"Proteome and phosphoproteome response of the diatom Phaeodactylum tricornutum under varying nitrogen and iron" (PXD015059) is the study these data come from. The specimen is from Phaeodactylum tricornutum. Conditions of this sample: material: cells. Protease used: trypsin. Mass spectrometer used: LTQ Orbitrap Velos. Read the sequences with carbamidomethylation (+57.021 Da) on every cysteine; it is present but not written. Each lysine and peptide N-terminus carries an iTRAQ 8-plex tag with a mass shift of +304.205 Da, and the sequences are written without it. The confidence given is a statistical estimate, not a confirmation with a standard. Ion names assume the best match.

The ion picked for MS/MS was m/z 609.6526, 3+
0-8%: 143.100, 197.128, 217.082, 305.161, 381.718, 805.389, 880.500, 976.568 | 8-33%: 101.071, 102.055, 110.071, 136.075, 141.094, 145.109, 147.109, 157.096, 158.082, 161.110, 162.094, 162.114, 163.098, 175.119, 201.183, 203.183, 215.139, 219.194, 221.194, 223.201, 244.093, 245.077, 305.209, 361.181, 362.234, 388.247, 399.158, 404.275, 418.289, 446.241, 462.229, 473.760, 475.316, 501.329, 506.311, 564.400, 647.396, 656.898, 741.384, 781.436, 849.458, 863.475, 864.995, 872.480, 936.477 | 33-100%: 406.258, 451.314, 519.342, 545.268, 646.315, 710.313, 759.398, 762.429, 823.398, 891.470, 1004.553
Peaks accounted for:
101.07: imm Q
102.06: imm E
175.12: y1
305.21: intact tag
361.18: y3
406.26: b1
462.23: y4
501.33: b2-H2O
519.34: b2
545.27: y5-CH4SO
646.32: y6-CH4SO
647.40: b3
710.31: y6
759.40: y7-CH4SO
762.43: b4
805.39: y7-H2O
823.40: y7
863.48: a5
872.48: y8-CH4SO
891.47: b5
936.48: y8
1004.55: b6
ID: TLQDELLTM(ox)TGQ(deam)R (confidence 95%)
Modified residues: oxidation on M9 and deamidation on Q12; Molecular formula: C69[13C]7H131N20[15N]O28S; Monoisotopic mass: 1825.9398 Da; Mass error: -2.1 ppm; Cleavages seen: 10 of 12; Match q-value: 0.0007; Protein: Glutaredoxin (GLRX1, B7GDY5); Order not shown by the fragments: T8-M9, G11-Q12